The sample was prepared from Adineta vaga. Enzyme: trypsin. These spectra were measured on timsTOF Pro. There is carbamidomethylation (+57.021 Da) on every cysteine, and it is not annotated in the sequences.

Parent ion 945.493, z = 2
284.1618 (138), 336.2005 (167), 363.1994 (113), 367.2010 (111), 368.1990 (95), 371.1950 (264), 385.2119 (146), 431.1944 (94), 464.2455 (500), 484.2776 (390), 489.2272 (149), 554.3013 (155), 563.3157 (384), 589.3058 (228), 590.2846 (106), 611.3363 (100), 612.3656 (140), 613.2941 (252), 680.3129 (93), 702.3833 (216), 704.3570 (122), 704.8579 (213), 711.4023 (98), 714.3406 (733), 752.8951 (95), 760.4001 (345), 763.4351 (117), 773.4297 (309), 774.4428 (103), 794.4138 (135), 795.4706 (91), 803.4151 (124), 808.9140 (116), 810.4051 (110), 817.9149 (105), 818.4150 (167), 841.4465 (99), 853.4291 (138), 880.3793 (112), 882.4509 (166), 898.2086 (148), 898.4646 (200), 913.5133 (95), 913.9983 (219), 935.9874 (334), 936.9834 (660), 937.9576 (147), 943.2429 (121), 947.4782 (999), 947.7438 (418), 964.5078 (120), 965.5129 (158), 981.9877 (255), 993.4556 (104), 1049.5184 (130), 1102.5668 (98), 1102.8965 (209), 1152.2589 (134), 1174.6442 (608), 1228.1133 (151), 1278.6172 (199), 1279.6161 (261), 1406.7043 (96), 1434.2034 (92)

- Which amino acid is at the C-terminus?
  R = arginine.

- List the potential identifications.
  * AIADIKNDFEALSQAQR: 99%

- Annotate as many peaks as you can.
  589.3058 y5 | 702.3833 y6 | 773.4297 y7 | 1278.6172 y11 | 1406.7043 y12 | 760.4001 y13^2 | 817.9149 y14^2 | 853.4291 y15^2 | 371.1950 b4 | 484.2776 b5 | 612.3656 b6 | 841.4465 b8 | 794.4138 b15^2 | 808.9140 y14-H2O^2 | 936.9834 precursor-NH3^2 | 818.4150 y14^2 M+1 | 1279.6161 y11 M+1

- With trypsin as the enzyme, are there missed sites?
  No cut occurred after K6, so the count is 1.

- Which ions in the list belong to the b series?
  b4, b5, b6, b8 and b15.

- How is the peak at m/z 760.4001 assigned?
  The annotation at m/z 760.4001 is y13^2, which stands for the last 13 residues (IKNDFEALSQAQR), charge 2+.